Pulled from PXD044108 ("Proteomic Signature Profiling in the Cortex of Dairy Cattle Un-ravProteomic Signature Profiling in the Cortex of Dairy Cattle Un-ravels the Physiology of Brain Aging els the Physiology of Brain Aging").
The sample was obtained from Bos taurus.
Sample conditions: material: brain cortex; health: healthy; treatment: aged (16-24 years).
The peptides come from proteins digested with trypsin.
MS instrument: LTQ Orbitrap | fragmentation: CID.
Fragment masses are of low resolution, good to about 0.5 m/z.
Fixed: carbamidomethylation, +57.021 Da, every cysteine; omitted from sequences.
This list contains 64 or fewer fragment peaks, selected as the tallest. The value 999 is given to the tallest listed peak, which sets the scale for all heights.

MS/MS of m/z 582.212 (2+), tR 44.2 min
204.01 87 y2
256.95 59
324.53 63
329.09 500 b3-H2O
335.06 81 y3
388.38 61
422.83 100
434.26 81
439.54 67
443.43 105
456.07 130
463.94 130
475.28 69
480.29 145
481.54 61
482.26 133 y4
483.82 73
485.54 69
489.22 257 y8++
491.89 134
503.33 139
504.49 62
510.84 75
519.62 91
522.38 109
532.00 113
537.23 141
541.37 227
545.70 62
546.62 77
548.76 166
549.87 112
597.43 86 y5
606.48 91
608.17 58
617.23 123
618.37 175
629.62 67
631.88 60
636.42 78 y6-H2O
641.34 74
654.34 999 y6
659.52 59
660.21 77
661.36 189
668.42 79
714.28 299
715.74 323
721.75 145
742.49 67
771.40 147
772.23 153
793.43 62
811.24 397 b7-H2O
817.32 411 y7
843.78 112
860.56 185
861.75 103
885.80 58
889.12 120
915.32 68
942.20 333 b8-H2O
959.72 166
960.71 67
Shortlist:
- EGCYGDM(+15.99)MGK [highly likely]
- EGCYGDMM(+15.99)GK [less likely]
Localization is not certain.
Mods: oxidation on M7
Chemical formula: C45H70N12O18S3
Monoisotopic mass: 1162.4093 Da
Matched intensity: 37%
Cleavages seen: 7 of 9
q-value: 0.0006
Protein's organism: Bos taurus
Precursor neutral mass: 1162.409 Da
Order not shown by the fragments: E1-G2, G9-K10